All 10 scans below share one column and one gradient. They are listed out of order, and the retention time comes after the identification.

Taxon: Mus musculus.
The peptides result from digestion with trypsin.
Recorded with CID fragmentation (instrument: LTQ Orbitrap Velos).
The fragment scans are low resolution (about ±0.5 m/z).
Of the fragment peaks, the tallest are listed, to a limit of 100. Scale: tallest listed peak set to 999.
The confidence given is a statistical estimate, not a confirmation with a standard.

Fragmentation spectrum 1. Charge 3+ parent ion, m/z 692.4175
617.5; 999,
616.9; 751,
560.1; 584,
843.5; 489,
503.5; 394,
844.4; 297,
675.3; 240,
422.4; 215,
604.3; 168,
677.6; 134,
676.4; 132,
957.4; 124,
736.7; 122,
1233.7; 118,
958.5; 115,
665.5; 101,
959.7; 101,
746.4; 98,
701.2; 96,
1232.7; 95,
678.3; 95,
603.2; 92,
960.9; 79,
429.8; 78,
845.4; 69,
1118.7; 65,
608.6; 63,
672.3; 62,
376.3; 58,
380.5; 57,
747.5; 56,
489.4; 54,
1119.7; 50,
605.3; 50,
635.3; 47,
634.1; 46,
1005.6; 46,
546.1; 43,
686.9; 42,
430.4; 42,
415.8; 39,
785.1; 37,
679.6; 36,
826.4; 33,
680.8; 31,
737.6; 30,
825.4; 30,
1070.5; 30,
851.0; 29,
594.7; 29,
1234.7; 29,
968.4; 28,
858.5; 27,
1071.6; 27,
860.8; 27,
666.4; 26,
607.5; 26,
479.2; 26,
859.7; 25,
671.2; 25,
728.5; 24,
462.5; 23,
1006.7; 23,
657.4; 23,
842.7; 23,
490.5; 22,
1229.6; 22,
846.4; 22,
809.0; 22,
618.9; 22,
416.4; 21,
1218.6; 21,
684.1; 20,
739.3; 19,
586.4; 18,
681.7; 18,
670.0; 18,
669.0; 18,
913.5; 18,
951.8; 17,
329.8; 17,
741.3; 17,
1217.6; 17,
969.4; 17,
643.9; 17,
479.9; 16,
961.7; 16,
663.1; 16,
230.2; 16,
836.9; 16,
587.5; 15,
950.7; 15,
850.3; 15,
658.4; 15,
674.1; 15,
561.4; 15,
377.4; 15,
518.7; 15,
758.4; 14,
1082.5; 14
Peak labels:
- b7 2+, 616.9
- b6 2+, 560.1
- y5, 843.5
- b5 2+, 503.5
- y5 isotope, 844.4
- y3, 675.3
- y5 2+, 422.4
- y2, 604.3
- y3 isotope, 676.4
- y6, 957.4
- b10 2+, 736.7
- b8 2+, 665.5
- y4, 746.4
- b9 2+, 701.2
- b7, 1232.7
- b4 2+, 429.8
- b6, 1118.7
- y1, 376.3
- y4 isotope, 747.5
- b6 isotope, 1119.7
- y2 isotope, 605.3
- b5, 1005.6
- y5-NH3, 826.4
- y5-H2O, 825.4
- y7, 1070.5
- b4, 858.5
- y6 2+, 479.2
- b5 isotope, 1006.7
- y8, 1217.6
- y1 isotope, 377.4
Rank 1: (tmt)-K(tmt)ATVFLNPAAC(nem)K(tmt)
Match probability: 99%
Alternatives: none close
Elution time: 46.0 minutes

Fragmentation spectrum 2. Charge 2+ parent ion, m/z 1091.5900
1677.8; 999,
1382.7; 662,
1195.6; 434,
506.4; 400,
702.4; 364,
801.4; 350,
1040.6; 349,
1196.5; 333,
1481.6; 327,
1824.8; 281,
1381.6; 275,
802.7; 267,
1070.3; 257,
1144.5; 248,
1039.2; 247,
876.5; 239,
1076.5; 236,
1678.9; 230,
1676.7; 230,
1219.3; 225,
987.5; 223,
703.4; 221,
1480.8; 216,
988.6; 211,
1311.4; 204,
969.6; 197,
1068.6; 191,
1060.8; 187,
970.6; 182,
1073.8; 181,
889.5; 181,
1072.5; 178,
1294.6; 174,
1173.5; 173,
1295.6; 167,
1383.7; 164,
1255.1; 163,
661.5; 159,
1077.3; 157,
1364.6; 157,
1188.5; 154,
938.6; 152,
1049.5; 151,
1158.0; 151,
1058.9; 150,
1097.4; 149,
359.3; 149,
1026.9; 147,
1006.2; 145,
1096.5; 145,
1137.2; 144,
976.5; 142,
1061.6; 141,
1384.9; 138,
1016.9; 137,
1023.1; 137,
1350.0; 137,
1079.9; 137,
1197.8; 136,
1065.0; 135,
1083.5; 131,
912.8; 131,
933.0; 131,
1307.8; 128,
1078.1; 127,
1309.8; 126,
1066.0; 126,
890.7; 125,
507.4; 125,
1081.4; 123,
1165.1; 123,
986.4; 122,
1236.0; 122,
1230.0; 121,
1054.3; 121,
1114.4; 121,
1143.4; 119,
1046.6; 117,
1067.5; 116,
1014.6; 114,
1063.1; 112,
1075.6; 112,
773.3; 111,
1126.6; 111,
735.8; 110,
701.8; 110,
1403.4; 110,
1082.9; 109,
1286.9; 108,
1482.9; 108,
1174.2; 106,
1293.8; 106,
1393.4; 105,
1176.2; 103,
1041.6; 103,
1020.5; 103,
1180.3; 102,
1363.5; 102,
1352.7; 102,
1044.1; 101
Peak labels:
- y8, 1195.6
- b2, 506.4
- b4, 702.4
- b5, 801.4
- y8 isotope, 1196.5
- y10, 1381.6
- y5, 876.5
- y13, 1676.7
- b7, 987.5
- y11, 1480.8
- b7-H2O, 969.6
- b8-H2O, 1068.6
- y9, 1294.6
- y9 isotope, 1295.6
- b1 or y1-NH3, 359.3
- y7, 1096.5
- b2 isotope, 507.4
- b9, 1143.4
Rank 1: (tmt)-EFPVVSVVGYTNC(nem)GK(tmt)
Match probability: 99%
Alternatives: none close
Elution time: 88.4 minutes

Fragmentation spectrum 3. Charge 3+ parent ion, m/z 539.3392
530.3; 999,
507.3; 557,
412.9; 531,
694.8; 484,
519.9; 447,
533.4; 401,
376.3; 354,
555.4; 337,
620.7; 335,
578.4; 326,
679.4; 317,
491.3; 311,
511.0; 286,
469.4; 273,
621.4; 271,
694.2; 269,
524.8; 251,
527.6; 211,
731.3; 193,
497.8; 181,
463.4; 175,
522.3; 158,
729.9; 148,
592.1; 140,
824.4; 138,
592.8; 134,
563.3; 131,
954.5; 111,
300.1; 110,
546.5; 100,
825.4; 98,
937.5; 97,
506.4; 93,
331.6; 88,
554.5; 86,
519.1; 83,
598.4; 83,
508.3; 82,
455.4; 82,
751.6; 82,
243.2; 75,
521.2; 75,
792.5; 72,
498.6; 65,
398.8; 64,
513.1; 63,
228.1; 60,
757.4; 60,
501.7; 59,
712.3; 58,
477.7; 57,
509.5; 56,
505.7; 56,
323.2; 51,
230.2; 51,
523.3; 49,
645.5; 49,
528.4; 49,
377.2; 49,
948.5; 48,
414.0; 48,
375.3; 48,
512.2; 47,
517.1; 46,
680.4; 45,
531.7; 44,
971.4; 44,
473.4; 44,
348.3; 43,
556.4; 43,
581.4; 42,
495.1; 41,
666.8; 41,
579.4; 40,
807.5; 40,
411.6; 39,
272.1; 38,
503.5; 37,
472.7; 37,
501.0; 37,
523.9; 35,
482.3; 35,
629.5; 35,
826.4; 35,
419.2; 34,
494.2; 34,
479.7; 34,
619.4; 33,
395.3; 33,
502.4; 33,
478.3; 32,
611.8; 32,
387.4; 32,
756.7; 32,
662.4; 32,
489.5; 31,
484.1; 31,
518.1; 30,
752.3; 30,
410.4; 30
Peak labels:
- y2, 507.3
- b5 2+, 412.9
- b7 2+, 519.9
- prec-H2O 3+, 533.4
- y1, 376.3
- b8 2+, 555.4
- b9 2+, 620.7
- y3, 578.4
- y4, 679.4
- b7-H2O 2+, 511.0
- b6 2+, 469.4
- b5, 824.4
- b8-H2O 2+, 546.5
- b6, 937.5
- b3, 598.4
- y2 isotope, 508.3
- y5, 792.5
- y1 isotope, 377.2
- y4 isotope, 680.4
- b3-NH3, 581.4
- y3 isotope, 579.4
- b2-NH3, 482.3
Rank 1: (tmt)-RIVPEITAMK(tmt)
Match probability: 99%
Alternatives: none close
Elution time: 33.1 minutes

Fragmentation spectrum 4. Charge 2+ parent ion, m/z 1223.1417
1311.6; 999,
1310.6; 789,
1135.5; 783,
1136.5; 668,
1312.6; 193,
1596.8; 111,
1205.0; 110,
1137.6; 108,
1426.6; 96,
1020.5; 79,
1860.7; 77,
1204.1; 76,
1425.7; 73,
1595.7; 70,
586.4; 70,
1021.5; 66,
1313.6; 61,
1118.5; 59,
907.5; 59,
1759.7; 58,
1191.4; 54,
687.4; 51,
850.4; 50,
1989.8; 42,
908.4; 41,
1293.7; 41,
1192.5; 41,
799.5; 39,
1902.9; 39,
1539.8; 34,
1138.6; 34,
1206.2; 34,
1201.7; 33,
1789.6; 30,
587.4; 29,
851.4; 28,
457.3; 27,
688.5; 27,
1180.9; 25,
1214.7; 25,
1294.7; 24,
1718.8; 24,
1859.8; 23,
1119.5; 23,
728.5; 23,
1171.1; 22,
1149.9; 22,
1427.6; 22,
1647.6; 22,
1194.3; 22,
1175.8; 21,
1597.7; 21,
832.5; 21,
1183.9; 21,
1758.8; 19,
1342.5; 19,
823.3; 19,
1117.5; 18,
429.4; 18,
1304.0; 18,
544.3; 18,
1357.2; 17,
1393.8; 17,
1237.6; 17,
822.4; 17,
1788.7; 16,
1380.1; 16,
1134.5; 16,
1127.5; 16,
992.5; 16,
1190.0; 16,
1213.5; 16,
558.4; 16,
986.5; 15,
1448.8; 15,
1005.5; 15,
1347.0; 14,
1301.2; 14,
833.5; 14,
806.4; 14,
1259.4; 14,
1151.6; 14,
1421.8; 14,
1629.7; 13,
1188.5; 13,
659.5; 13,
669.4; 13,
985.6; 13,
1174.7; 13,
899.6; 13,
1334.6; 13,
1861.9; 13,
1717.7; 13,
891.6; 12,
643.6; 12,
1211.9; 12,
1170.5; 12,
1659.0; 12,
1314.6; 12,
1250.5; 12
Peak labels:
- y11, 1310.6
- b8, 1135.5
- b8 isotope, 1136.5
- b7, 1020.5
- y12, 1425.7
- y14, 1595.7
- b3, 586.4
- b8-NH3, 1118.5
- b6, 907.5
- b4, 687.4
- b5, 850.4
- b6 isotope, 908.4
- y11-NH3, 1293.7
- y7, 799.5
- b3 isotope, 587.4
- b5 isotope, 851.4
- b2, 457.3
- b4 isotope, 688.5
- y11-NH3 isotope, 1294.7
- y16, 1859.8
- b8-NH3 isotope, 1119.5
- y6, 728.5
- b5-H2O, 832.5
Rank 1: (tmt)-NLETYGLDPC(nem)SVAAILQQR
Match probability: 99%
Alternatives: none close
Elution time: 126.4 minutes

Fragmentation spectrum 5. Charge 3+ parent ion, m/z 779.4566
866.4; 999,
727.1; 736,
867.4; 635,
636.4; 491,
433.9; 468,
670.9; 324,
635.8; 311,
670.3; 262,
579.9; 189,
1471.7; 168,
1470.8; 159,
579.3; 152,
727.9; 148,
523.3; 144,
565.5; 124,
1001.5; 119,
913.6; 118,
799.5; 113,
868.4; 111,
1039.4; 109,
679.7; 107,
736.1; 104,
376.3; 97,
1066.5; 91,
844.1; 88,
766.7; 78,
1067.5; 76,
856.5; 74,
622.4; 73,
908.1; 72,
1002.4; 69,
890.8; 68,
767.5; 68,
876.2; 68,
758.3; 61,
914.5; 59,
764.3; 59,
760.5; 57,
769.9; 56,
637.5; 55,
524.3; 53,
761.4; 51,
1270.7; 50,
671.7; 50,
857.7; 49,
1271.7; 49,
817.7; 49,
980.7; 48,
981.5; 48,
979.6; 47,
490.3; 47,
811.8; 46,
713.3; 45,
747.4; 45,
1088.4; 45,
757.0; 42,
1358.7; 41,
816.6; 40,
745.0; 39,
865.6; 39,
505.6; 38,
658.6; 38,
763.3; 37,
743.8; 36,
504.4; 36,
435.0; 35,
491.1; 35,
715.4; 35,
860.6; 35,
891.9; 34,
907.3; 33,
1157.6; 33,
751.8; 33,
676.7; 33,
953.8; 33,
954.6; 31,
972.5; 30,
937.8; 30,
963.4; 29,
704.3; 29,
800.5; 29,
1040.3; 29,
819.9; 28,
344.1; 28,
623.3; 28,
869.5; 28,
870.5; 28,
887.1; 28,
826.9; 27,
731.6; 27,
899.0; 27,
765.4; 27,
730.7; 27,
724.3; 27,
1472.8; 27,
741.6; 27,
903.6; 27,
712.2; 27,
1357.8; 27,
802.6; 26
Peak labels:
- y5, 866.4
- b12-H2O 2+, 727.1
- y5 isotope, 867.4
- y5 2+, 433.9
- b10 2+, 635.8
- b11-H2O 2+, 670.3
- b12 isotope, 1471.7
- b12, 1470.8
- b9 2+, 579.3
- y2, 523.3
- b7, 913.6
- b5, 799.5
- b11 2+, 679.7
- b12 2+, 736.1
- y1, 376.3
- y7, 1066.5
- y7 isotope, 1067.5
- b6, 856.5
- y3, 622.4
- b7 isotope, 914.5
- y2 isotope, 524.3
- b10, 1270.7
- b6 isotope, 857.7
- b10 isotope, 1271.7
- y6, 979.6
- b9, 1157.6
- b5 isotope, 800.5
- y3 isotope, 623.3
- b11, 1357.8
Rank 1: (tmt)-IQSQIGGPFLSLPM(ox)VFK(tmt)
Match probability: 99%
Alternatives: none close
Elution time: 132.2 minutes

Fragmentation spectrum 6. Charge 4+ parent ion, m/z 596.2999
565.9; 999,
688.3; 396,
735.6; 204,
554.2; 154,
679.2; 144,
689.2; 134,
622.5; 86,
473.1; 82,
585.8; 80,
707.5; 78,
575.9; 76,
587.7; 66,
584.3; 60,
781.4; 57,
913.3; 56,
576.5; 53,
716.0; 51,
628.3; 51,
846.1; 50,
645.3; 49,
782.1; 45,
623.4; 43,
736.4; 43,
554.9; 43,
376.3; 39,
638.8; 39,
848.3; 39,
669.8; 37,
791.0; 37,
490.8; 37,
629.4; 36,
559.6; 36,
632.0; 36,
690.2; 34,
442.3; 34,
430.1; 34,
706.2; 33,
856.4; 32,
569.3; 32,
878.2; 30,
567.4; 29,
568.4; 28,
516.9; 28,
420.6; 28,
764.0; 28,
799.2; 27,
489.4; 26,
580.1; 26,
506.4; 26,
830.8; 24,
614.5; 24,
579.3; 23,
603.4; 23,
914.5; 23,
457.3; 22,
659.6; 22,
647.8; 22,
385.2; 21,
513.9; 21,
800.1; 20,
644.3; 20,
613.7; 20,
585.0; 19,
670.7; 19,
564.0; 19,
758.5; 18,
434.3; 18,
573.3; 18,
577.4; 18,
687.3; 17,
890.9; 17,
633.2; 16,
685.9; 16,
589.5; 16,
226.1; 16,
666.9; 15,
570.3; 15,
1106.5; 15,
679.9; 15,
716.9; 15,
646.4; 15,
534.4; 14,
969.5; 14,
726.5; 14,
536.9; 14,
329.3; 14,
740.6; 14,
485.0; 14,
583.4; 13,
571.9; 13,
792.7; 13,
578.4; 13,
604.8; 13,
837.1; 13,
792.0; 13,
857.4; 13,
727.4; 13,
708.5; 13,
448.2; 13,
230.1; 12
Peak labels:
- y13 3+, 565.9
- b3, 688.3
- y11 2+, 735.6
- y8 2+, 554.2
- y10 2+, 679.2
- b3 isotope, 689.2
- y9 2+, 622.5
- b9 2+, 707.5
- b5, 913.3
- y5, 628.3
- y4, 442.3
- y6, 856.4
- b10 2+, 764.0
- b5 isotope, 914.5
- y3, 385.2
- y6 isotope, 857.4
Rank 1: (tmt)-DC(nem)DPQLLHHLC(nem)WGPLR
Match probability: 99%
Alternatives: none close
Elution time: 83.5 minutes

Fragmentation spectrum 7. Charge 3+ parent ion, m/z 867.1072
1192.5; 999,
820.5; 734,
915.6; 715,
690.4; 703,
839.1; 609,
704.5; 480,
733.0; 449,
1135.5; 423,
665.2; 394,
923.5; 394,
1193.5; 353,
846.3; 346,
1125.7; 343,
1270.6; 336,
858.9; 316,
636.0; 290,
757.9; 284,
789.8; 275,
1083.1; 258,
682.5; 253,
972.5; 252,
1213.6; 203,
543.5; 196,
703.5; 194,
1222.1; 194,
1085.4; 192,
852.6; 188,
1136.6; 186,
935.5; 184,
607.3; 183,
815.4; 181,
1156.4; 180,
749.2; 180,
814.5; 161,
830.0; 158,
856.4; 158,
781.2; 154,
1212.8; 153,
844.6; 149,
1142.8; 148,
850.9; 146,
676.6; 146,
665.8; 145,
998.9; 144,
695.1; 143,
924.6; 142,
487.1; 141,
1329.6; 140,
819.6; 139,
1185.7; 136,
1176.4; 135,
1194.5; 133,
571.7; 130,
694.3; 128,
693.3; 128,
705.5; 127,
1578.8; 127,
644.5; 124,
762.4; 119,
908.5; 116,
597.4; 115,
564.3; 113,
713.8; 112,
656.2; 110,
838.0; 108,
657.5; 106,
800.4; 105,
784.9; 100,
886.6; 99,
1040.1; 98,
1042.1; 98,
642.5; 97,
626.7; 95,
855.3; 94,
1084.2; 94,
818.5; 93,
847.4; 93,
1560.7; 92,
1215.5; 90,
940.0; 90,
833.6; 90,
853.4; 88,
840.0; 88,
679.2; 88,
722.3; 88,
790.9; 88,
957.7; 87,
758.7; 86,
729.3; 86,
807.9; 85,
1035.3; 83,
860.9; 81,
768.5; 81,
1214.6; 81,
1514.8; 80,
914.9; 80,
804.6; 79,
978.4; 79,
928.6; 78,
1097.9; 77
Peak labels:
- y10, 1192.5
- b15 2+, 839.1
- b12 2+, 704.5
- b13 2+, 733.0
- y9, 1135.5
- y11 2+, 665.2
- y7, 923.5
- y10 isotope, 1193.5
- b11, 1270.6
- b11 2+, 636.0
- y14 2+, 757.9
- b19 2+, 1083.1
- b7, 972.5
- b10, 1213.6
- b8 2+ or y15 3+, 543.5
- y9 isotope, 1136.6
- b10 2+, 607.3
- y15 2+, 814.5
- b15-H2O 2+, 830.0
- b6-NH3, 856.4
- y7 isotope, 924.6
- y11, 1329.6
- a10, 1185.7
- y12 2+, 694.3
- y5, 693.3
- y4, 564.3
- y13 2+, 729.3
- b10 isotope, 1214.6
- y19 2+, 978.4
Rank 1: (tmt)-REEGTAVLGAGHGPDTEEEFLR
Match probability: 99%
Alternatives: none close
Elution time: 25.7 minutes

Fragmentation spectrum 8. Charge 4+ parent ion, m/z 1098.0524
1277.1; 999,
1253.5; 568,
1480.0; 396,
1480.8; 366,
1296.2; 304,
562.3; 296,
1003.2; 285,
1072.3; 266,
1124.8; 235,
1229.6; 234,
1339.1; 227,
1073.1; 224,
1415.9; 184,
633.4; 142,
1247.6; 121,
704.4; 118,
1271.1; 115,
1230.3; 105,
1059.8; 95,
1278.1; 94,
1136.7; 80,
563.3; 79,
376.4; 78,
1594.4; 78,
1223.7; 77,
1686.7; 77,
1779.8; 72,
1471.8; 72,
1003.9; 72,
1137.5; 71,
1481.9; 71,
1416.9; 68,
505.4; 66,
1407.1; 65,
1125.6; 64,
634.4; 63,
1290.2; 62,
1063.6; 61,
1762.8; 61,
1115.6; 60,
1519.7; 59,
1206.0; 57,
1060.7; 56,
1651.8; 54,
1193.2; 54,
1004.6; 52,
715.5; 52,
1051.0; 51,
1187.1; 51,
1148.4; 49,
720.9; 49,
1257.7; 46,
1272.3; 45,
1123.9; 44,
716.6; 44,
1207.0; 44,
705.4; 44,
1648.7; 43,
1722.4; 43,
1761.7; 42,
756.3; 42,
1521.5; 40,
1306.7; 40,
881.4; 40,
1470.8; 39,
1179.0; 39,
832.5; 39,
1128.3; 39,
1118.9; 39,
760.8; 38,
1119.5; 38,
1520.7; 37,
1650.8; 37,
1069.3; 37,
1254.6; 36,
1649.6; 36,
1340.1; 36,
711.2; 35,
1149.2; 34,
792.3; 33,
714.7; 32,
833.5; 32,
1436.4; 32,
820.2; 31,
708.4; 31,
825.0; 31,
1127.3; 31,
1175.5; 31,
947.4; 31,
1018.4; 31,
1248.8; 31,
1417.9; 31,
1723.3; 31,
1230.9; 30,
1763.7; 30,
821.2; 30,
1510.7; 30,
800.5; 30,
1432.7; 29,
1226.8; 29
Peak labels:
- b31 3+, 1277.1
- b21 2+, 1480.0
- y3, 562.3
- b15 2+, 1003.2
- y17 2+, 1072.3
- b29 3+, 1229.6
- b33 3+, 1339.1
- b20 2+, 1415.9
- y4, 633.4
- y5, 704.4
- y28 3+, 1230.3
- b16 2+, 1059.8
- y18 2+, 1136.7
- y3 isotope, 563.3
- y1, 376.4
- y2, 505.4
- y4 isotope, 634.4
- y19 2+, 1193.2
- y5 isotope, 705.4
- b12, 1648.7
- b13, 1761.7
- y7, 832.5
- b12 isotope, 1649.6
- y8, 947.4
- y9, 1018.4
Rank 1: (ac)-SQDTEVDMK(tmt)DVELNELEPEK(tmt)QPMNAADGAAAGEK(tmt)
Match probability: 99%
Alternatives: none close
Elution time: 71.0 minutes

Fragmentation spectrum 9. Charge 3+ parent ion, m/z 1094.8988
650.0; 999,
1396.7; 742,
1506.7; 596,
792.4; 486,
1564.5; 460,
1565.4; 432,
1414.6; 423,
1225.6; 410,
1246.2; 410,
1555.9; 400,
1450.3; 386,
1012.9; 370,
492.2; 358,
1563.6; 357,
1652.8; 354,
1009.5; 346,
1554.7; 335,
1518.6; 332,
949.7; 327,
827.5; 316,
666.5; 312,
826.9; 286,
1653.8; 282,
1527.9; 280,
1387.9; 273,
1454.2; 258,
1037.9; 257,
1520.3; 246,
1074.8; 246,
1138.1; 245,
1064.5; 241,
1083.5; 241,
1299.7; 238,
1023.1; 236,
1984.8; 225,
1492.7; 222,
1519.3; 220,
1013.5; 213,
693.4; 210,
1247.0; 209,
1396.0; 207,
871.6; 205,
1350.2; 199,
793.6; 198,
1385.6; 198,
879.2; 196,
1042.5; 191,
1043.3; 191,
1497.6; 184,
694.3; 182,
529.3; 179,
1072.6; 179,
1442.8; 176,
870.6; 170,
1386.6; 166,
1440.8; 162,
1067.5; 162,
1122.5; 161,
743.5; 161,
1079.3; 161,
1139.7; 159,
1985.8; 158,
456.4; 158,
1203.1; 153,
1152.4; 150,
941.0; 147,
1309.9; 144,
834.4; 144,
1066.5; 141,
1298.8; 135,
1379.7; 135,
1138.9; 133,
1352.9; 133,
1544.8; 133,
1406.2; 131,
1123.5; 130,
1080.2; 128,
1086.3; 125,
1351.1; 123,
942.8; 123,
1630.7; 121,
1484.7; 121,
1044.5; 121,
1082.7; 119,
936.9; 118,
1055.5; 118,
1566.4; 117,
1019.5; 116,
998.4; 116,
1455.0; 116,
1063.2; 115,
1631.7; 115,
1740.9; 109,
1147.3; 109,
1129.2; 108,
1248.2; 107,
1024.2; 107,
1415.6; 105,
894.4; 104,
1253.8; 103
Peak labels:
- y9 2+, 650.0
- b25 2+, 1506.7
- b5, 792.4
- b23 2+, 1414.6
- y22 2+, 1246.2
- y12, 1555.9
- b2, 492.2
- y13, 1652.8
- b26 2+, 1554.7
- y16 2+, 949.7
- y13 2+, 826.9
- y13 isotope, 1653.8
- b8, 1064.5
- y17 2+, 1023.1
- b18, 1984.8
- b4, 693.4
- b22 2+, 1350.2
- b11, 1385.6
- b6, 879.2
- b12, 1442.8
- y14 2+, 870.6
- b11 isotope, 1386.6
- b24-H2O 2+, 1440.8
- b18 isotope, 1985.8
- y4, 456.4
- y18 2+, 1066.5
- y9, 1298.8
- y24 2+, 1352.9
- b14, 1630.7
- y11, 1484.7
- b14 isotope, 1631.7
Rank 1: (tmt)-FDSNVSGQSSFGTSPAADNIEK(tmt)EALPR
Match probability: 99%
Alternatives: none close
Elution time: 55.7 minutes

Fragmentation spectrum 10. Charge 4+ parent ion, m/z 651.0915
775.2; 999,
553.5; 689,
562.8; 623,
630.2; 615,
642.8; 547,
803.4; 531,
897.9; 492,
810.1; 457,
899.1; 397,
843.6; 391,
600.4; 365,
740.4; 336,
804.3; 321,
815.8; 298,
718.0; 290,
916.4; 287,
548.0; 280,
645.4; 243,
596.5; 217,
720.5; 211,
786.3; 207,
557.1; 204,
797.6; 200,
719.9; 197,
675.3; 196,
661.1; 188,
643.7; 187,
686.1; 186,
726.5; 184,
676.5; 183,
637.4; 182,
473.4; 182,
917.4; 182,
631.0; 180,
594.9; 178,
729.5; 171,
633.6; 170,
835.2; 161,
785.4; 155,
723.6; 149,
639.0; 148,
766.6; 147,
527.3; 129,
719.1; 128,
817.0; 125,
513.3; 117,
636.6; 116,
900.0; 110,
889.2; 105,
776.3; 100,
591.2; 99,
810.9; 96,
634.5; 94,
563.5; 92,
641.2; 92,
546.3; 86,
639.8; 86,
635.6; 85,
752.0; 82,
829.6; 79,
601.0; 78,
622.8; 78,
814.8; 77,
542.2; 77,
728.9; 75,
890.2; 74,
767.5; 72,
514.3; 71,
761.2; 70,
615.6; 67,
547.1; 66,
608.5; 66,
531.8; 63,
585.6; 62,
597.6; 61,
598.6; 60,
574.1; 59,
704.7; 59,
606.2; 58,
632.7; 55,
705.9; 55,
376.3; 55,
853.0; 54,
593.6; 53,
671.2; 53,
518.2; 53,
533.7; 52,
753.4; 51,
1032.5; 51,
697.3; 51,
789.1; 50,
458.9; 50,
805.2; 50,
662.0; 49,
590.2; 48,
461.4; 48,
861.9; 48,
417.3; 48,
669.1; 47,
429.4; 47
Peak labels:
- b10 2+, 775.2
- b11 3+, 562.8
- y6, 803.4
- b17 3+, 810.1
- b11 2+, 843.6
- b12 3+, 600.4
- y6 isotope, 804.3
- b9 2+, 718.0
- y7, 916.4
- b7 2+, 596.5
- y5, 675.3
- b8 2+, 661.1
- y7 isotope, 917.4
- y6-H2O, 785.4
- y4, 546.3
- y3, 417.3
Rank 1: (tmt)-SLGSMK(tmt)EENNHLQEELER
Match probability: 99%
Alternatives: none close
Elution time: 28.4 minutes